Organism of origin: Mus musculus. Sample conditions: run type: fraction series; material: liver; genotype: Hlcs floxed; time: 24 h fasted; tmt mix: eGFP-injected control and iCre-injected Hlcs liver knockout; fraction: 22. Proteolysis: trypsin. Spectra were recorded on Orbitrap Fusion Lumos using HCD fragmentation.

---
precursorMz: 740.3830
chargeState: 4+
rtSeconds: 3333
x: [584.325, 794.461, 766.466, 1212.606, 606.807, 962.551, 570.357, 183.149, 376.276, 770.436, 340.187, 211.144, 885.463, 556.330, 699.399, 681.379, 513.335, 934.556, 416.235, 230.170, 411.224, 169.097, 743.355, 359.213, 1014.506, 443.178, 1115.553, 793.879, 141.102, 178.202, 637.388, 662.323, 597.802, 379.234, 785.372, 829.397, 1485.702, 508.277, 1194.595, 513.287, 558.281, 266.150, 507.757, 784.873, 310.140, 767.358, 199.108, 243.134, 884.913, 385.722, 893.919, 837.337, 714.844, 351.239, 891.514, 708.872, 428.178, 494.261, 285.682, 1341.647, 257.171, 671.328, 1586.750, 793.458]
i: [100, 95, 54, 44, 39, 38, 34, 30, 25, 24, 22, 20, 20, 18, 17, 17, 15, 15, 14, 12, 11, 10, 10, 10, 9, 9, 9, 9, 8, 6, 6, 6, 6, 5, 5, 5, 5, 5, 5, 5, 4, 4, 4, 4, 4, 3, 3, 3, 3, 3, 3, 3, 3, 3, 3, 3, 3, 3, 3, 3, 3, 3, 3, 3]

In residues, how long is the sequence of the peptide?
Residue count: 25.

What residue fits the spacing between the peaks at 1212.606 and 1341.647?
The interval measures 129.041 and matches glutamate (E), residue mass 129.043.

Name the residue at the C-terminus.
Lysine, K.

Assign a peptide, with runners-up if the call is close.
[TMT6plex]-EGPAPIPAPLEATGSEPTEDAEGHK[TMT6plex]
Match probability: 0.99

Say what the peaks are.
{"376.276": "y1", "513.335": "y2", "257.171": "y2^2+", "570.357": "y3", "285.682": "y3^2+", "699.399": "y4", "770.436": "y5", "385.722": "y5^2+", "885.463": "y6", "1014.506": "y7", "507.757": "y7^2+", "1115.553": "y8", "558.281": "y8^2+", "1212.606": "y9", "606.807": "y9^2+", "1341.647": "y10", "671.328": "y10^2+", "714.844": "y11^2+", "1485.702": "y12", "743.355": "y12^2+", "1586.750": "y13", "793.879": "y13^2+", "829.397": "y14^2+", "893.919": "y15^2+", "359.213": "b1", "416.235": "b2", "513.287": "b3", "584.325": "b4", "681.379": "b5", "794.461": "b6", "891.514": "b7", "962.551": "b8", "1194.595": "y9-H2O", "597.802": "y9-H2O^2+", "662.323": "y10-H2O^2+", "784.873": "y13-H2O^2+", "785.372": "y13-NH3^2+", "884.913": "y15-H2O^2+", "556.330": "a4", "766.466": "a6", "934.556": "a8", "141.102": "internal PA-CO", "169.097": "internal PA", "183.149": "internal PI-CO", "199.108": "internal PT", "211.144": "internal PI", "243.134": "internal LE", "266.150": "internal PAP", "340.187": "internal PLE", "379.234": "internal PAPI", "411.224": "internal APLE", "443.178": "internal PTED", "508.277": "internal PAPLE", "230.170": "cleaved tag"}

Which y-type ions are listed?
y1, y2, y3, y4, y5, y6, y7, y8, y9, y10, y11, y12, y13, y14 and y15.